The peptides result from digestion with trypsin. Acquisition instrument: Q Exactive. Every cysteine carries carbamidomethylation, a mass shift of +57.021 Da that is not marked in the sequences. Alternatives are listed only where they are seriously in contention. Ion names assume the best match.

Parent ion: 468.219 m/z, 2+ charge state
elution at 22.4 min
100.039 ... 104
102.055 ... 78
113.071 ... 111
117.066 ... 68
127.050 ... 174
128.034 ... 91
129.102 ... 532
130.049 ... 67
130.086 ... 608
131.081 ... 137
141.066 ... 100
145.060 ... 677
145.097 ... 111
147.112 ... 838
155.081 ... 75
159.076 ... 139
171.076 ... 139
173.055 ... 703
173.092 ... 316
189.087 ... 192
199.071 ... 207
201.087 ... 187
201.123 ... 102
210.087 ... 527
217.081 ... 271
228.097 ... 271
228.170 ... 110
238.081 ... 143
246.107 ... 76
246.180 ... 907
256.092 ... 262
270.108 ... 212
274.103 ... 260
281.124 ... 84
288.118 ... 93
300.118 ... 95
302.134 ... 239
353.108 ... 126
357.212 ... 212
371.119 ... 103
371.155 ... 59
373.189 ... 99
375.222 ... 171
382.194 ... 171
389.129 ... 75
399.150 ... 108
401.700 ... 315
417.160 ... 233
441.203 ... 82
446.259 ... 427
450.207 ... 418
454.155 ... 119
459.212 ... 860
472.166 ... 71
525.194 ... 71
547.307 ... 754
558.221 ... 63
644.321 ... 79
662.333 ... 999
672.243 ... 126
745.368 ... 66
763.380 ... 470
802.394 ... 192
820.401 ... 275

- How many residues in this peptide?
  It has 9 residues.

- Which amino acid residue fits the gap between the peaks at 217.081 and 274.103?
  gap=57.022; residue=glycine (G); residue mass=57.021

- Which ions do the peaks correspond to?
  147.112	y_1 +K
375.222	y_3 +ID
446.259	y_4 +A
662.333	y_6 +TD
217.081	b_2 +TD
274.103	b_3 +G
129.102	y_1-18
130.086	y_1-17
357.212	y_3-18
644.321	y_6-18
199.071	b_2-18
256.092	b_3-18
472.166	b_5-18
189.087	a_2
246.107	a_3
459.212	precursor-18(2+)
270.108	internal TDA-18
288.118	internal TDA
389.129	internal DGTD

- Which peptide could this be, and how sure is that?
  - TDGTDAIDK | 90%

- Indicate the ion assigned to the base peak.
  mz=662.333; ion=y_6; description=the last 6 residues (TDAIDK), charge 1+

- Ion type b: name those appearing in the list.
  b2 and b3.

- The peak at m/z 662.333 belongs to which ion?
  m/z 662.333 is due to y_6, that is, the last 6 residues (TDAIDK), charge 1+.